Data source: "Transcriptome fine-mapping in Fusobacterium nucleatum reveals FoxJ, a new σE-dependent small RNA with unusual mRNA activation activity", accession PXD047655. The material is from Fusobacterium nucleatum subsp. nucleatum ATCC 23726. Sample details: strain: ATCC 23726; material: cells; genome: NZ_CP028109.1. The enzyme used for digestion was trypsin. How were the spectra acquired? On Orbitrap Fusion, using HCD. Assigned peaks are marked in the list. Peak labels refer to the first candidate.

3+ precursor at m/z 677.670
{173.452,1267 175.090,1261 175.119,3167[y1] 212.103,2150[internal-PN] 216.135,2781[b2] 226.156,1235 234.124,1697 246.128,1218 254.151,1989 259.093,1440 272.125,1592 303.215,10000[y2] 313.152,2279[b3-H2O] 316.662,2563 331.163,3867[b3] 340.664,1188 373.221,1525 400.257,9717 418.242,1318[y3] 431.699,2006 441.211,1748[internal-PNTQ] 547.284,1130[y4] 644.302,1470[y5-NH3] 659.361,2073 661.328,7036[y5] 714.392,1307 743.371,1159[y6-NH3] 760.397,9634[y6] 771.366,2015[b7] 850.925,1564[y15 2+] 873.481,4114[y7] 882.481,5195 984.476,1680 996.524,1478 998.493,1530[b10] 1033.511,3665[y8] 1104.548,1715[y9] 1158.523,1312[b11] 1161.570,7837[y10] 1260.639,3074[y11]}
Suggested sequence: SKDPNTQVGAC[+57.0215]IVNEDKR
Estimated confidence: secure, 99%
Elemental formula: C82H139N27O31S; Theoretical neutral mass: 2029.9851 Da; Backbone bonds with an ion: 13 of 17; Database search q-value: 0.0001; From protein: Cytidine and deoxycytidylate deaminase zinc-binding region (dctD, D5REX4); Location: 36-53; Observed mass: 2029.988 Da; Stretches of unproven order: S1-K2, P4-Q7